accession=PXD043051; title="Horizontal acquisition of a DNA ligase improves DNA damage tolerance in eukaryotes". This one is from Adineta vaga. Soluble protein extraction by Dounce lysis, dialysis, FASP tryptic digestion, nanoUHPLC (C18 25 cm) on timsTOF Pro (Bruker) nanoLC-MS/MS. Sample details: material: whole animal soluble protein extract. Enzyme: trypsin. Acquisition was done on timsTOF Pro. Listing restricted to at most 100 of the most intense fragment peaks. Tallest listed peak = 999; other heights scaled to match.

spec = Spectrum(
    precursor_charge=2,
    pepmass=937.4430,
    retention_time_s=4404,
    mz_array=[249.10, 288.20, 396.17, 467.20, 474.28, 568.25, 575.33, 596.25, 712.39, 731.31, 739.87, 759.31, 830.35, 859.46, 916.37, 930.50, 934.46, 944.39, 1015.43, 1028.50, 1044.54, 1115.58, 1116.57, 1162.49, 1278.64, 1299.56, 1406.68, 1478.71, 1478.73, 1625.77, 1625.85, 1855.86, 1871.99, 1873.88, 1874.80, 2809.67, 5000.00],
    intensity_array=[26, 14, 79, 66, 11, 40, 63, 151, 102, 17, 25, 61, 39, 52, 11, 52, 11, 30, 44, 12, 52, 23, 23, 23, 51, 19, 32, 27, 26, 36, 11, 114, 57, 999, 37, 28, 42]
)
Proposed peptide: (-17.03)-QHFAEYANAFHTWLR - 99%
PTMs: cyclisation to pyroglutamate on the N-terminus | Theoretical neutral mass: 1872.8696 Da | Error: +1.0 ppm | Explained intensity: 84% | Bond coverage: 12 of 14 | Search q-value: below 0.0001
Fragment assignments:
mz,ion
1873.88,precursor+
596.25,b5+
712.39,y5+
396.17,b3+
467.20,b4+
575.33,y4+
759.31,b6+
1044.54,y8+
859.46,y6+
930.50,y7+
1278.64,y10+
1015.43,b9+
568.25,a5+
830.35,b7+
1625.77,y13+
944.39,b8+
1478.71,y12+
249.10,b2+
739.87,y12++
1162.49,b10+
1115.58,y9+
1299.56,b11+
731.31,a6+
288.20,y2+
474.28,y3+